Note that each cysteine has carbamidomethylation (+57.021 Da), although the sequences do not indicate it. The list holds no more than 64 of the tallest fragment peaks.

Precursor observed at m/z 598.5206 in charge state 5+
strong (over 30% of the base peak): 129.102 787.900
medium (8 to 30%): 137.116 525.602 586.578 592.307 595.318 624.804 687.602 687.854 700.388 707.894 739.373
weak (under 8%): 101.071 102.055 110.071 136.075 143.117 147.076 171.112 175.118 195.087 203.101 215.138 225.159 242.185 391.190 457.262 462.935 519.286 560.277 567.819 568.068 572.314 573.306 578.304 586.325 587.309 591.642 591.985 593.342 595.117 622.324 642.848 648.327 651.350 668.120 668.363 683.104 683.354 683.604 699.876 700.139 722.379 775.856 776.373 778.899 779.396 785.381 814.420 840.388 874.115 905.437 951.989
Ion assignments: y3 = 391.19, y4 = 519.29, y5 = 648.33, y7 = 905.44, y9++ = 560.28, y10++ = 624.80, y12++ = 739.37, y13++ = 787.90, y13+++ = 525.60, y16++ = 951.99, b2 = 242.19, b11++ = 651.35, b12++ = 707.89, y13-H2O++ = 778.90, y13-NH3++ = 779.40, b2-NH3 = 225.16, prec-NH3^5 = 595.12, Q immonium = 101.07, E immonium = 102.06, prec-NH3^5 13C = 595.32
Top candidate: LKKTETQEKNTLPTKETIEQEKRSE, very likely, 90%
Molecular formula: C126H218N36O47
Theoretical neutral mass: 2987.5775 Da
Precursor error: -3.6 ppm
Matched intensity: 32%
Bonds covered: 11 of 24
From protein: Thymosin beta-10 (TMSB10, P63313)
Location: 18-42
Organism: Homo sapiens
Measured neutral mass: 2987.567 Da
Residues whose order the peaks leave open: L1-K2, K3-K9, N10-T11, T14-K15, T17-I18, E19-Q20, R23-E25

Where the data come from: Species of origin: Homo sapiens. Experimental condition: material: cell lysate; method: SILAC, Q Exactive; silac pair: MCF-10A vs MCF-7. Spectra were acquired by HCD fragmentation.